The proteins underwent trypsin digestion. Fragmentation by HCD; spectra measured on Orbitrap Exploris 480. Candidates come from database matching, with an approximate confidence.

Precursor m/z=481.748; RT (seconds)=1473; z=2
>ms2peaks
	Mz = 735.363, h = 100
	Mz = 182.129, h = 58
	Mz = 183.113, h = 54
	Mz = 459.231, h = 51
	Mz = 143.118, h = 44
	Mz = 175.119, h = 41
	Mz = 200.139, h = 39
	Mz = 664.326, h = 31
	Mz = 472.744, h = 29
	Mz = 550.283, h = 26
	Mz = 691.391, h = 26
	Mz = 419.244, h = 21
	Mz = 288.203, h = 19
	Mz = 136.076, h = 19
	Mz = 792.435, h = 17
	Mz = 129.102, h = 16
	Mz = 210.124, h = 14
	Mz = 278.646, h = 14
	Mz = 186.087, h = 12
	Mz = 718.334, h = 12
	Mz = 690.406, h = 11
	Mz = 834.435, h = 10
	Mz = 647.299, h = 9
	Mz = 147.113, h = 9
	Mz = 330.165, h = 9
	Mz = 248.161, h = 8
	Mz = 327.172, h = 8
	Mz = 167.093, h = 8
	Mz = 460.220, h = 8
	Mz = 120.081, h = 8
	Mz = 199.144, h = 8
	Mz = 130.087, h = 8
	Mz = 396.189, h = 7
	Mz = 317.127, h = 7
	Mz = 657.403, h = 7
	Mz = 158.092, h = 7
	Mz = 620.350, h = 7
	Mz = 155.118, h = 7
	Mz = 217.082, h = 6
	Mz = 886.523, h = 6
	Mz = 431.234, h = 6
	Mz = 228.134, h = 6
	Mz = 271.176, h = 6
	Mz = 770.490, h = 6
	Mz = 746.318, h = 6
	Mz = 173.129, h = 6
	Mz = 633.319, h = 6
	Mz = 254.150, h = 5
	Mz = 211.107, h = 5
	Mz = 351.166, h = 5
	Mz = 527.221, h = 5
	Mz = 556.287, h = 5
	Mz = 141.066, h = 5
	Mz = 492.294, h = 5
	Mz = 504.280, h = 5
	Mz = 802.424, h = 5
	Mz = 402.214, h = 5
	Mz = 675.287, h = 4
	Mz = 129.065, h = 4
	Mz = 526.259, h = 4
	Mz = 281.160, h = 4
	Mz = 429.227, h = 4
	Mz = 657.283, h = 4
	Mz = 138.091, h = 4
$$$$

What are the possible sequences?
1. QVANMMIR (confidence 0.99)

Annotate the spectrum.
158.092 is y1-NH3; 175.119 is y1; 186.087 is int AN; 200.139 is a2; 210.124 is b2-H2O; 211.107 is b2-NH3; 228.134 is b2; 271.176 is a3; 281.160 is b3-H2O; 288.203 is y2; 317.127 is int ANM; 396.189 is b4-NH3; 402.214 is y3-NH3; 419.244 is y3; 472.744 is p-H2O^2; 550.283 is y4; 647.299 is y5-NH3; 657.283 is b6-H2O; 664.326 is y5; 718.334 is y6-NH3; 735.363 is y6; 834.435 is y7

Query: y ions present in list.
y1, y2, y3, y4, y5, y6 and y7.

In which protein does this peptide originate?
Vacuolar protein sorting-associated protein 33A (VPS33A, Q96AX1), residues 201 to 208.